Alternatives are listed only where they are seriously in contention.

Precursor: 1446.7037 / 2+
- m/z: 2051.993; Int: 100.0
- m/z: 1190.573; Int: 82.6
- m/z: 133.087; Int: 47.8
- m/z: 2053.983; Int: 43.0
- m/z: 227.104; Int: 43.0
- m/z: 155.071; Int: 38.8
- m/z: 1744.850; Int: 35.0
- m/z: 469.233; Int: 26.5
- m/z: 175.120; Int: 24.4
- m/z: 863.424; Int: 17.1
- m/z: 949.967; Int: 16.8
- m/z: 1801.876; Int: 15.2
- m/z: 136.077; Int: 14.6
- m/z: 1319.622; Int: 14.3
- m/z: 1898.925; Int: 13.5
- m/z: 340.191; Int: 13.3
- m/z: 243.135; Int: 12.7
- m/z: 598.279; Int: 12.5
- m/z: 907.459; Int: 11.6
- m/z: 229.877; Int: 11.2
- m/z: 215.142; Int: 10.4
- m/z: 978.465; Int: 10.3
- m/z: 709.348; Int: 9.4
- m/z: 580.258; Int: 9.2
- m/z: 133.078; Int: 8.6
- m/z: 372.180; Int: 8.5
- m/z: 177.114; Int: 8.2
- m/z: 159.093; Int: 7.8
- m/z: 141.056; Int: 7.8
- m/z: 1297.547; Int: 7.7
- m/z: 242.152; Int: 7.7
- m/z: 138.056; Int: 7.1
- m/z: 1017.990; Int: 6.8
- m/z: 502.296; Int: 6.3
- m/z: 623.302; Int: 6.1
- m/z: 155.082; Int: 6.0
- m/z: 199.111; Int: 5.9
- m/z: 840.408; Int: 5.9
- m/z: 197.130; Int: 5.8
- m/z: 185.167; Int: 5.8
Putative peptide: ELEPELEPGPGPGSALEPGEEFEIVDR (high)
Share of listed intensity explained: 49%; Bonds covered: 12 of 26; Source protein: RUN and FYVE domain-containing protein 1 (RUFY1, Q96T51); Observed mass: 2891.393 Da; Order not shown by the fragments: E1-L2, L6-E7, P8-G9, P12-L16, P18-E20, E21-D26
Identified fragments:
155.08,PG internal
175.12,y1
199.11,EP-CO internal
215.14,a2
227.10,EP internal
243.14,b2
340.19,LEP internal
372.18,b3
469.23,b4
598.28,b5
840.41,b7
907.46,y7
949.97,y18^2
1017.99,y20-H2O^2
1190.57,y10
1319.62,y11
1744.85,y16
1801.88,y17
1898.93,y18

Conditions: Sample source (organism): Homo sapiens. Experimental condition: strain: Jurkat clone E6-1; material: cells; medium: RPMI-1640 with 10% FBS. Peptides were generated by digestion with trypsin. Instrument of acquisition: Q Exactive. Fragment m/z values are singly charged equivalents where a charge could be assigned, and as recorded otherwise.